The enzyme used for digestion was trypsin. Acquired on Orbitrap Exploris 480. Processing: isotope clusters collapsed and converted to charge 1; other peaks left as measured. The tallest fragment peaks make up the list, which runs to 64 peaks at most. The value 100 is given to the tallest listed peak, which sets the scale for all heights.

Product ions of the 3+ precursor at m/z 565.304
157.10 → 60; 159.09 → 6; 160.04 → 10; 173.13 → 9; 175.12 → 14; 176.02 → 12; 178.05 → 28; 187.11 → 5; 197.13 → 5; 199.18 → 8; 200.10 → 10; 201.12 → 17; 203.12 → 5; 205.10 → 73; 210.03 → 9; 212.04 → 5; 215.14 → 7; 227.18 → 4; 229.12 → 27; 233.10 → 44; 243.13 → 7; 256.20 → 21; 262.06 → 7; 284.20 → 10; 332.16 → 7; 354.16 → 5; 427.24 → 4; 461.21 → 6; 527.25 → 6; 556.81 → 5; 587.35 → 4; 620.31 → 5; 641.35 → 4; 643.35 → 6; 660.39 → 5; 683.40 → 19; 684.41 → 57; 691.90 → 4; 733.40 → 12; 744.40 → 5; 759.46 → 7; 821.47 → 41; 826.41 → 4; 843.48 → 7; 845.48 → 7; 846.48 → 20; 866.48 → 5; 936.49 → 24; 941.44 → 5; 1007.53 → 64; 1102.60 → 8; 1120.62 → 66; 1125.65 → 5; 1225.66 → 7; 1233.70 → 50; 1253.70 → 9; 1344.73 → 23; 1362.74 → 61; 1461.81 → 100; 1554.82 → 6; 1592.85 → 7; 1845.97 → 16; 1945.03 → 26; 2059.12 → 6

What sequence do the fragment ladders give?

The precursor, m/z 565.304 with charge state 3+, has neutral mass 1692.890 Da.

y series, C-terminal residue first, counted from water plus a proton (19.018):
y1 175.12: +156.10 = R
y(n) 587.35: +412.23 = a gap that this step does not resolve
y(n) 684.41: +97.06 = P
y(n) 821.47: +137.06 = H
y(n) 936.49: +115.02 = D
y(n) 1007.53: +71.04 = A
y(n) 1120.62: +113.09 = L/I
y(n) 1233.70: +113.08 = L/I
y(n) 1362.74: +129.04 = E
y(n) 1461.81: +99.07 = V
y(n) 1592.85: +131.04 = M
Final y -> MH+: 101.05 = T

b ions, from the N-terminus, starting at a proton (1.007):
b2 233.10: +232.09 = a gap that may be M + T (this step gives no order)
b3 332.16: +99.06 = V
b4 461.21: +129.05 = E

Together the steps give TMVELLADHP{412.23}R, with each open stretch written as its mass. L = Leu or Ile.

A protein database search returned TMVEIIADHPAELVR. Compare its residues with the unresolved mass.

The gap of 412.23 is AELV, calculated 412.232.
Calculated mass 1692.887 Da; observed 1692.890 Da.

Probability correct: 0.99
Annotated peaks:
175.12: y1
199.18: internal II-CO
201.12: internal VE-CO
205.10: a2
215.14: internal EI-CO
227.18: internal II
229.12: internal VE
233.10: b2
243.13: internal EI
332.16: b3
461.21: b4
587.35: y5
684.41: y6
821.47: y7
936.49: y8
1007.53: y9
1102.60: y10-H2O
1120.62: y10
1233.70: y11
1344.73: y12-H2O
1362.74: y12
1461.81: y13
1592.85: y14